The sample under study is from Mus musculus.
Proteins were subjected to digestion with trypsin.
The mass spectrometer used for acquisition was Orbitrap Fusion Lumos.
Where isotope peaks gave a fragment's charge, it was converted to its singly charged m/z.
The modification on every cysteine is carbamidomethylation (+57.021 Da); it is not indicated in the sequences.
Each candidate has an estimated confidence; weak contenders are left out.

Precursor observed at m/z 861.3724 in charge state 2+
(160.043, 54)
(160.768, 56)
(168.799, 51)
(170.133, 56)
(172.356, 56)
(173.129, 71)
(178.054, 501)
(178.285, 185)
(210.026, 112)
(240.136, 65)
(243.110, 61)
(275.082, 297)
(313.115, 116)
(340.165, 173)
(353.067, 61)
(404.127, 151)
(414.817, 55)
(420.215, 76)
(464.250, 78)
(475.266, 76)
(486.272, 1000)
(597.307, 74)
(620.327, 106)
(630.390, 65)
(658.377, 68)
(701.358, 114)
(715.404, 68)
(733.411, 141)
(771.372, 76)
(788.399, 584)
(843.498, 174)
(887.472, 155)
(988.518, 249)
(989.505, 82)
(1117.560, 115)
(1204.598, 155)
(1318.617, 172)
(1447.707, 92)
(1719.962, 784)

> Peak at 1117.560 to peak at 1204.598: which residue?
gap=87.038; residue=serine (S); residue mass=87.032

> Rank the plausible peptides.
NCENSETVSSQPNQK
Probability: 99%

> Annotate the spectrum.
243.11 → internal NQ
275.08 → b2
340.17 → internal QPN
404.13 → b3
486.27 → y4
597.31 → y5-NH3
701.36 → y6
771.37 → y7-NH3
788.40 → y7
887.47 → y8
988.52 → y9
1117.56 → y10
1204.60 → y11
1318.62 → y12
1447.71 → y13

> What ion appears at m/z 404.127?
m/z 404.127 corresponds to b3, i.e. the first 3 residues (NCE), charge 1+.

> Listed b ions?
b2 and b3.

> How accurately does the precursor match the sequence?
Calculated m/z 861.3734 implies an error of -1.2 ppm.